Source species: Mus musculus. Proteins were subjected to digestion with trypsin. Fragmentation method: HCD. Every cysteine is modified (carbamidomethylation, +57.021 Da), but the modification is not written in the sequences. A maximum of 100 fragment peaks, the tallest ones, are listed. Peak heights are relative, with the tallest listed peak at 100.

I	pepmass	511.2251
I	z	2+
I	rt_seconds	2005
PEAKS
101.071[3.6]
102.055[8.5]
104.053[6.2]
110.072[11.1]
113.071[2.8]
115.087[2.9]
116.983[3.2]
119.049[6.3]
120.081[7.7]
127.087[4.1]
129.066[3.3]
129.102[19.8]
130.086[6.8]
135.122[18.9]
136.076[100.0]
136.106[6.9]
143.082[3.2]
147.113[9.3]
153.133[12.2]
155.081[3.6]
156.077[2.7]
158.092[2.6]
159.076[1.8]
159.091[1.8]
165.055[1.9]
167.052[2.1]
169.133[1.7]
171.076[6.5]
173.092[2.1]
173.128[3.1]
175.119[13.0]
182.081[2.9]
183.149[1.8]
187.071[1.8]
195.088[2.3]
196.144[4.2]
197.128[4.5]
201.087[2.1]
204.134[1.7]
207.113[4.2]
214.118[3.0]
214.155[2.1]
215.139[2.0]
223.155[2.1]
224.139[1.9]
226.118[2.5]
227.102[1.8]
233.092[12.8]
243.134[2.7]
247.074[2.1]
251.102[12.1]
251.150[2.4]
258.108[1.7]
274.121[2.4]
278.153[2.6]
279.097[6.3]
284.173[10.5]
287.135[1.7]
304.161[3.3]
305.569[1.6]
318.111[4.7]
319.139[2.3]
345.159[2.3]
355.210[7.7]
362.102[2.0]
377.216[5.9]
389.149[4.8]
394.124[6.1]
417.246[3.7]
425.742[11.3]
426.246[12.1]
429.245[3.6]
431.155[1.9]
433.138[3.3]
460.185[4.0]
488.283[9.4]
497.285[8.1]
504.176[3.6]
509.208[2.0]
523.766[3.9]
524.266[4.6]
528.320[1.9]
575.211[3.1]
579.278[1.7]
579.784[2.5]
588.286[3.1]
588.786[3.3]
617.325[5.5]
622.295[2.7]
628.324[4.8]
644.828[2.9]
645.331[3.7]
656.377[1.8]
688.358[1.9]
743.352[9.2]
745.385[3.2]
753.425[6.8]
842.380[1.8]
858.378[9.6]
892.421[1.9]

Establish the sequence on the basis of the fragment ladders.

Neutral precursor mass: 1020.436 Da, from m/z 511.2251 at charge 2+.

Beginning at water plus a proton (19.018), read the y ions from the C-terminus:
y1 153.133: +134.115 = K(+6.02)
y2 284.173: +131.040 = M
y3 355.210: +71.037 = A
y4 426.246: +71.036 = A
y5 497.285: +71.039 = A
y6 628.324: +131.039 = M
y7 743.352: +115.028 = D
y8 858.378: +115.026 = D
The whole peptide (MH+) lies 163.06 above the last y ion, matching Y

Reading from the N-terminal end, the b series starts at a proton (1.007):
b2 279.097: +278.090 = possibly D + Y, or F + M, or M + M(+15.99)
b3 394.124: +115.027 = D

The assignment is YDDMAAAMK[+6.0201], and calculation gives its mass as 1020.435 Da.

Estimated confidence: 0.99
What each peak is: 153.133: y_1+ | 284.173: y_2+ | 355.210: y_3+ | 426.246: y_4+ | 497.285: y_5+ | 628.324: y_6+ | 743.352: y_7+ | 858.378: y_8+ | 279.097: b_2+ | 394.124: b_3+ | 135.122: y_1-H2O+ | 136.106: y_1-NH3+ | 251.102: a_2+ | 214.118: internal-AAA | 274.121: internal-MAA | 318.111: internal-DMA | 345.159: internal-MAAA | 362.102: internal-DDM | 389.149: internal-DMAA | 433.138: internal-DDMA | 104.053: imm(M) | 136.076: imm(Y)